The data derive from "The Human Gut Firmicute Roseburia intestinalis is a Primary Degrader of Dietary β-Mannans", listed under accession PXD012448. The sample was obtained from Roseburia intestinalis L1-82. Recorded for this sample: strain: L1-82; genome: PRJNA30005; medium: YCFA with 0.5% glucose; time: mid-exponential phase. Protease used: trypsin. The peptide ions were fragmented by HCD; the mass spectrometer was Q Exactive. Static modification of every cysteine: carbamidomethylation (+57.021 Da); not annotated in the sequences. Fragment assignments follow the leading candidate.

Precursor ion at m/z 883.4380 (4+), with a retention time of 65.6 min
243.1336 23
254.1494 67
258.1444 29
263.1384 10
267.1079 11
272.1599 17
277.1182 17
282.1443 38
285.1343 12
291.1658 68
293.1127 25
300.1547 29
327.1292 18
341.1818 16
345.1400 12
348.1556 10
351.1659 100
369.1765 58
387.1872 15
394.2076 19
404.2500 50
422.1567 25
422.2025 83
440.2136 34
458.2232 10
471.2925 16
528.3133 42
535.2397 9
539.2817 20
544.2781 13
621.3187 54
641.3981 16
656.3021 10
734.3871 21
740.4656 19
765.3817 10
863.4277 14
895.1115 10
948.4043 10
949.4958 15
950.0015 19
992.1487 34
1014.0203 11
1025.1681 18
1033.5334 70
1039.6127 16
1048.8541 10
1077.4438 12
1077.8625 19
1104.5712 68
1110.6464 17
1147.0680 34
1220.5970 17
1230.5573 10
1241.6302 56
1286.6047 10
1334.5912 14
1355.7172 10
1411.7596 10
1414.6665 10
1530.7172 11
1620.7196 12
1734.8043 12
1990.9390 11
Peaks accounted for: 291.17 y3, 404.25 y4, 734.39 y7, 863.43 y8, 1033.53 y10, 1104.57 y11, 1241.63 y12, 621.32 y12 2+, 949.50 y18 2+, 1014.02 y19 2+, 1147.07 y21 2+, 1220.60 y22 2+, 992.15 y26 3+, 1025.17 y27 3+, 1048.85 y28 3+, 1077.86 y29 3+, 300.15 b3, 387.19 b4, 458.22 b5, 544.28 y11-NH3 2+, 282.14 b3-H2O, 369.18 b4-H2O, 440.21 b5-H2O, 539.28 b6-H2O, 272.16 a3, 243.13 EL internal, 258.14 GIS internal, 263.14 VY internal, 267.11 HE internal, 277.12 FE internal, 285.13 FH internal, 293.11 YE internal, 348.16 FEA internal, 422.16 YEE internal, 535.24 YEEL internal, 950.00 y18 2+ iso1
Possible identities:
  EGISAVYEELFHEEPVFEAIHAGLECGILSGK, strong
PTMs: only the fixed ones
Elemental formula: C159H240N38O51S
Matched intensity: 62%
Backbone bonds with an ion: 15 of 31
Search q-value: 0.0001
Protein's organism: Roseburia intestinalis